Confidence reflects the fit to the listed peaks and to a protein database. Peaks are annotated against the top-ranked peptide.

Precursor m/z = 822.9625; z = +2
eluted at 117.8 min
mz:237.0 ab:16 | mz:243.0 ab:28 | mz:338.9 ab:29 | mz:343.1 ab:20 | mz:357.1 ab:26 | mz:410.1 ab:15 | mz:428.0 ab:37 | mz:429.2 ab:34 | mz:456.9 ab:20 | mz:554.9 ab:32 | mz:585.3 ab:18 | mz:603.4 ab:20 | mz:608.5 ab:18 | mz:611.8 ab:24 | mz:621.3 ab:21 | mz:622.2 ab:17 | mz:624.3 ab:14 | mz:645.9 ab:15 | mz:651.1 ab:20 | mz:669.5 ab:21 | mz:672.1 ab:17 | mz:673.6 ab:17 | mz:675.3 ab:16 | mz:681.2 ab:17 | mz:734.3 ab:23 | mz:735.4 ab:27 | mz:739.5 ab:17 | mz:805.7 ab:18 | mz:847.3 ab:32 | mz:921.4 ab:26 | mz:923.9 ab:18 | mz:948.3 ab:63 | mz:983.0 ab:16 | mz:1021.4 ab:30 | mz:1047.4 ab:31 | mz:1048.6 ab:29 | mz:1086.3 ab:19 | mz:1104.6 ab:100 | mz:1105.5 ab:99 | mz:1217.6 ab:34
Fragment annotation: 621.3 = y7; 734.3 = y8; 847.3 = y9; 948.3 = y10; 1047.4 = y11; 1104.6 = y12; 1217.6 = y13; 243.0 = b2; 357.1 = b3; 428.0 = b4; 410.1 = b4-H2O
Candidate peptides: {"ELNALGVTLLSTGGTAK": "99%"}
Mods: none; Formula: C71H125N19O25; Calculated mass: 1643.9094 Da; Share of listed intensity explained: 38%; Bond coverage: 9 of 16; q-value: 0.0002; Observed mass: 1643.910 Da; Residues whose order the peaks leave open: E1-L2, S11-K17

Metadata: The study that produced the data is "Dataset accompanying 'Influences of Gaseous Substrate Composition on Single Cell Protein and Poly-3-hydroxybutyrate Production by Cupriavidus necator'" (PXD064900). The specimen is from Cupriavidus necator H16. Sample details: strain: H16 (ATCC 17699); material: cell pellet; medium: defined minimal medium DSM 55 modified. Proteolysis was carried out with trypsin. The experiment used Orbitrap Fusion Lumos as its mass spectrometer. Fragment masses are of low resolution, good to about 0.5 m/z.